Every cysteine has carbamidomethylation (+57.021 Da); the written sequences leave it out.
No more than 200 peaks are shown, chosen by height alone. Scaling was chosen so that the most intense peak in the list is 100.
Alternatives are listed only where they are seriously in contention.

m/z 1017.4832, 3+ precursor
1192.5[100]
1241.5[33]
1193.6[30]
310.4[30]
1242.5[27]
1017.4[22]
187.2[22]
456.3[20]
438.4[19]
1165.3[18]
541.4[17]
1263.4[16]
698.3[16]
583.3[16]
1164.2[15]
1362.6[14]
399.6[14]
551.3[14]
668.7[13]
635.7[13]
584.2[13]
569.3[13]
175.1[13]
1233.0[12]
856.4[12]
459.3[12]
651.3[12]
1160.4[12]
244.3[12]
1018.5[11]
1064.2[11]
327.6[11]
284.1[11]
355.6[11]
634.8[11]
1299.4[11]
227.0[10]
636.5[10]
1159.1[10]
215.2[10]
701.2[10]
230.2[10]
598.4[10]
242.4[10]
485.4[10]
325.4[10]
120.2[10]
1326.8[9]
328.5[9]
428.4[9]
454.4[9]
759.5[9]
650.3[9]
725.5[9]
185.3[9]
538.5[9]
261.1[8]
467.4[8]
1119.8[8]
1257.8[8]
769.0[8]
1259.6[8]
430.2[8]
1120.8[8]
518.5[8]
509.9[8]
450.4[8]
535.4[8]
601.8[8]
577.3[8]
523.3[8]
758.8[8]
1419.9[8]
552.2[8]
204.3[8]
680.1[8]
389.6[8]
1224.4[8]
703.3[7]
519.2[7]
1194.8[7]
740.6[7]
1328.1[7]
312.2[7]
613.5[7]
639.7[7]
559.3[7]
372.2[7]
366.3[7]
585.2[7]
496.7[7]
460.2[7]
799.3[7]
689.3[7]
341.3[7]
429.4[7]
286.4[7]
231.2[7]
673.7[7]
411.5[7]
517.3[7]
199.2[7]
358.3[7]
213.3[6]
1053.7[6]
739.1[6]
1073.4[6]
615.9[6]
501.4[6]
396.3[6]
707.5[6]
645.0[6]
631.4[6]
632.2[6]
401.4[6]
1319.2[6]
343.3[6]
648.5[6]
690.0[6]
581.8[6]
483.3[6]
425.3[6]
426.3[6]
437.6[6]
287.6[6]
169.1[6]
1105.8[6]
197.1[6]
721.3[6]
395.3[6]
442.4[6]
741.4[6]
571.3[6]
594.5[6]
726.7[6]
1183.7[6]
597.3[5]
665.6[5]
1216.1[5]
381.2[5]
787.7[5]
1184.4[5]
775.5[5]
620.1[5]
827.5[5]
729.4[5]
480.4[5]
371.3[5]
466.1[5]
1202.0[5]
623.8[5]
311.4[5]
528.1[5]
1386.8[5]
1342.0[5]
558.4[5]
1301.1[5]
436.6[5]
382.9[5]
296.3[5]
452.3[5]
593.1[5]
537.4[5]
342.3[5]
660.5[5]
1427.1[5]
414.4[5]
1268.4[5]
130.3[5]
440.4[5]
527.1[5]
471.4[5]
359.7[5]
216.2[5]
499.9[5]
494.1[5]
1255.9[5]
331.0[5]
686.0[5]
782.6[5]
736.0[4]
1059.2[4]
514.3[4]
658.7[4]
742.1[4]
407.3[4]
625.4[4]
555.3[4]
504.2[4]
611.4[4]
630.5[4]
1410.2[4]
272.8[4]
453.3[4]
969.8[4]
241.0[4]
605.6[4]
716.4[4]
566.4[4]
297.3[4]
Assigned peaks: 175.1 (y1) | 312.2 (y2) | 425.3 (y3) | 583.3 (y5) | 698.3 (y6) | 856.4 (y8) | 485.4 (y9²⁺) | 1192.5 (y22²⁺) | 1241.5 (y23²⁺) | 1326.8 (y25²⁺) | 1362.6 (y26²⁺) | 215.2 (b2) | 456.3 (b5) | 569.3 (b6) | 725.5 (b8) | 438.4 (b5-H2O) | 707.5 (b8-H2O) | 187.2 (a2)
Proposed peptide: LTIAGLVGSIDNDFCGTDMTIGTDSALHR (confidence 90%)
Molecular formula: C128H208N36O46S2
Monoisotopic mass: 3049.4485 Da
Error: -6.8 ppm
Cleavages seen: 14 of 28
Source protein: ATP-dependent 6-phosphofructokinase, liver type (Pfkl, P12382)
Protein positions: 156-184
Stretches of unproven order: L1-T2, S9-T20, G22-T23, S25-A26

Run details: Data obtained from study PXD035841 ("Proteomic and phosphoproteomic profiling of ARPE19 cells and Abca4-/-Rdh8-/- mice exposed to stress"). The study's record names Homo sapiens and Mus musculus. Experimental condition: genotype: Abca4-/-Rdh8-/- double knockout; material: retina. Proteins were proteolysed with trypsin. Instrument used: Orbitrap Fusion Lumos. Fragmentation used: HCD. Fragments were measured at unit resolution, so match them within 0.5 m/z.